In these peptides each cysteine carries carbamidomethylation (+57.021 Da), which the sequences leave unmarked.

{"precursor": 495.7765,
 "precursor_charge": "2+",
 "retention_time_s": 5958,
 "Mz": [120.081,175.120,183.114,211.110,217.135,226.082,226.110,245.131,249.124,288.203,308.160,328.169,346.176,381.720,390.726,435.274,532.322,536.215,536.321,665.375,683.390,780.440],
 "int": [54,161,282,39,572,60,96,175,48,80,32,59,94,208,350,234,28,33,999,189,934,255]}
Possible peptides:
#1 (pyro)-QVPFTFLR (0.99)
PTMs: cyclisation to pyroglutamate on the N-terminus
Formula: C49H71N11O11
Calculated mass: 989.5335 Da
Precursor mass error: +5.0 ppm
Intensity explained: 96%
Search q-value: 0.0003
Neutral mass: 989.538 Da
Identified fragments: y(1) (175.120); y(2) (288.203); y(3) (435.274); y(4) (536.321); y(5) (683.390); y(6) (780.440); y(6)^2 (390.726); b(2) (211.110); b(3) (308.160); y(5)-18 (665.375); y(6)-18^2 (381.720); a(2) (183.114); int. PF-28 (217.135); int. PF (245.131); int. FT (249.124); int. PFT-18 (328.169); int. PFT (346.176); immonium F (120.081)

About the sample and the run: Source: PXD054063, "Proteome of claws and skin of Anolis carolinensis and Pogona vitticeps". Species in the dataset: Anolis carolinensis and Pogona vitticeps. Sample conditions: material: back skin. Peptides were produced with trypsin as the protease. Spectra were acquired by HCD fragmentation; the instrument was Orbitrap Exploris 480.